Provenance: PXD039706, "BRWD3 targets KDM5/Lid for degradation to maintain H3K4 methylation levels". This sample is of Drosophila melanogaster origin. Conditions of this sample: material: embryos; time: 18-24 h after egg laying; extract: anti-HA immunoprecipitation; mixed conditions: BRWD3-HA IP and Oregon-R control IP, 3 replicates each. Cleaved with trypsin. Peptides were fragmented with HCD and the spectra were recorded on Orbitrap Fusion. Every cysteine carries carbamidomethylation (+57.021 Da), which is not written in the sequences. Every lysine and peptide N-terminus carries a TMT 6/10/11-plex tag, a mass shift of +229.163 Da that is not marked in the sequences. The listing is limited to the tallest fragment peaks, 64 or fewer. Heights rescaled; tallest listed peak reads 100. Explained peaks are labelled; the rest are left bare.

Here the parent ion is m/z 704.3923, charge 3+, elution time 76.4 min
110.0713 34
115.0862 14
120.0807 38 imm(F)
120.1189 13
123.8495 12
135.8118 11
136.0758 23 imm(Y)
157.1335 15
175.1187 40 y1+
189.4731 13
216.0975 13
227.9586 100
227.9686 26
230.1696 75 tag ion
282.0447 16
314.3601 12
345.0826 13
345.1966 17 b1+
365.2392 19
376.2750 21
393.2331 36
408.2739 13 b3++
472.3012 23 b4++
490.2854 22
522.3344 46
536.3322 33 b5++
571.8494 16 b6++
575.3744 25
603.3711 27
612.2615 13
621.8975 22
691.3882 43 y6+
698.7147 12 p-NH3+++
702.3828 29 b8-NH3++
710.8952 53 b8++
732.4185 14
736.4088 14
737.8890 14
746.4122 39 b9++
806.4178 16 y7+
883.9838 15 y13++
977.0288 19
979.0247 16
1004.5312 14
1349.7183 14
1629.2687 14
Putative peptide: DKLQQAYDALAFNR, 99%
Modifications: only the fixed ones
Error: -1.2 ppm
Backbone bonds with an ion: 9 of 13
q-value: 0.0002
Protein: Karst, isoform E (kst, A8JNJ6)
Protein positions: 2928-2941
Precursor neutral mass: 2110.155 Da